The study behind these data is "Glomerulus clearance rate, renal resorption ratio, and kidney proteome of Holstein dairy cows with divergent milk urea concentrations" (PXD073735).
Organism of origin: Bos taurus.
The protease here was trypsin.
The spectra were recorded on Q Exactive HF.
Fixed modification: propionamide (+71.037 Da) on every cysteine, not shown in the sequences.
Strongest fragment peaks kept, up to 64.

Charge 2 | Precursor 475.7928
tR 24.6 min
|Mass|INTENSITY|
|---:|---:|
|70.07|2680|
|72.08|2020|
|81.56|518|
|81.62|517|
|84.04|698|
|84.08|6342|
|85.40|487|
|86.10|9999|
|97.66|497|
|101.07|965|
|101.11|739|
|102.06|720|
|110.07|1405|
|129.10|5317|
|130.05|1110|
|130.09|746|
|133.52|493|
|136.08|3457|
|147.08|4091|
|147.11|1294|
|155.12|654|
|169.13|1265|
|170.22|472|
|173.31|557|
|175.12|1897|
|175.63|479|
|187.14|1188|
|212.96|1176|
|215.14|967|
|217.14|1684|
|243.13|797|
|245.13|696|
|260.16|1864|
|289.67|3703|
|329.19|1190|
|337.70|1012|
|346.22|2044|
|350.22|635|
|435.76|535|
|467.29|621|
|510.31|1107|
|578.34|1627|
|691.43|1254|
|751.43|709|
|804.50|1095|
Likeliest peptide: KAAAVHLLQ
Probability: 99%
Lower-ranked matches: none close
Modifications: none | Elemental formula: C43H75N13O11 | Precursor mass error: +0.2 ppm | Cleavages seen: 5 of 8 | Organism: Bos taurus | Neutral mass: 949.571 Da | Order taken from the database: K1-A2, A3-V5
Peak assignments: 72.08 imm(V), 84.04 imm(Q-17), 84.08 imm(K-17), 86.10 imm(L/I), 101.07 imm(Q), 101.11 a1, 110.07 imm(H), 130.05 y1-17, 147.08 y1, 243.13 y2-17, 260.16 y2, 289.67 b6^2, 337.70 b7-17^2, 346.22 b7^2, 350.22 int VHL, 467.29 prec-17^2, 510.31 y4, 578.34 b6, 691.43 b7, 751.43 y7, 804.50 b8